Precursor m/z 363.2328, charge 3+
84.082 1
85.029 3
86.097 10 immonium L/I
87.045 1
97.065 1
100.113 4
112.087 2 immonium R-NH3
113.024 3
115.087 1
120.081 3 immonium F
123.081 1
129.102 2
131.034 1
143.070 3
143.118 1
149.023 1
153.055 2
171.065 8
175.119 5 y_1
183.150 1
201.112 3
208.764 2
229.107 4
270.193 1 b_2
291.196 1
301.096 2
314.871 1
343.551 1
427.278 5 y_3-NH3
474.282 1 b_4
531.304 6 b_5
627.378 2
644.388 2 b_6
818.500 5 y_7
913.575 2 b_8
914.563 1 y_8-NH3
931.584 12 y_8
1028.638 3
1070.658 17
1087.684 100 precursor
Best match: RLFGGLLRR 99%
Mods: none
Theoretical neutral mass: 1086.6774 Da
Precursor error: -0.8 ppm
Explained intensity: 68%
Bond coverage: 6 of 8
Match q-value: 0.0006
Stretches of unproven order: F3-G4, L7-R8

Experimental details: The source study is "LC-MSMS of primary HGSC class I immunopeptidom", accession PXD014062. Organism(s): Homo sapiens. Conditions of this sample: material: ovarian tumor tissue; clinical group: high-grade serous ovarian carcinoma; extract: MHC class I immunoprecipitated peptides (W6/32). Sample preparation did not include digestion with a protease. Mass spectrometer: Q Exactive HF.